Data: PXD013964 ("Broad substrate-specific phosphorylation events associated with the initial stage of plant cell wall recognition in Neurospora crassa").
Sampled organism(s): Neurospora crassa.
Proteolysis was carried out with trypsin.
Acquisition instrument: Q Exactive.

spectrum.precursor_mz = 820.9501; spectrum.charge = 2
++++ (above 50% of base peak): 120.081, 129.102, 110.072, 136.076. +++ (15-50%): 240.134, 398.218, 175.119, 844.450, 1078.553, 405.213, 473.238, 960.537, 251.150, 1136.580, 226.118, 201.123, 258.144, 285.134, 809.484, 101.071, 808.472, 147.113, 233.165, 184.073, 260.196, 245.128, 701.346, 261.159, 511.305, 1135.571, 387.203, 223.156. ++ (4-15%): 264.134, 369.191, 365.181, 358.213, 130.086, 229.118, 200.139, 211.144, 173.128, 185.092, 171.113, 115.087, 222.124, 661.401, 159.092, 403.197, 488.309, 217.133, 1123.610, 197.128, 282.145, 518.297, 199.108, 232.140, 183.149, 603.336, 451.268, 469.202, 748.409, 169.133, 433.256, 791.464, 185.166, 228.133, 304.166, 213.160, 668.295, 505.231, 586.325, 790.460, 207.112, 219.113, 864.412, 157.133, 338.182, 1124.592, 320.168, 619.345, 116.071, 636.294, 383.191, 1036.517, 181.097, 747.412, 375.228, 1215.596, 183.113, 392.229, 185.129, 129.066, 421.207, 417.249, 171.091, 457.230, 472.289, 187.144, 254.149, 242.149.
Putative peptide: EKFIYPFLDIDLK
Reliability: 0.99
Mods: none
Formula: C81H121N15O21
Theoretical neutral mass: 1639.8861 Da
Matched intensity: 38%
Backbone bonds with an ion: 9 of 12
From protein: Isocitrate dehydrogenase [NADP] (tca-5, V5ILI1)
Protein positions: 80-92
Neutral mass: 1639.886 Da
Residues the ladder does not order: E1-K2, P6-L8
Identified fragments: imm F = 120.081, y1-18 = 129.102, imm Y = 136.076, b2-18 = 240.134, b3 = 405.213, internal PFLD = 473.238, y8 = 960.537, b9-17 = 1136.580, b2 = 258.144, y1 = 147.113, y2 = 260.196, internal PFLDID = 701.346, b9-18 = 1135.571, b3-18 = 387.203, internal PFL = 358.213, y1-17 = 130.086, y4 = 488.309, y9 = 1123.610, b4 = 518.297, y5 = 603.336, internal PFLDI = 586.325, y12-18^2 = 747.412, y3 = 375.228, internal LDID = 457.230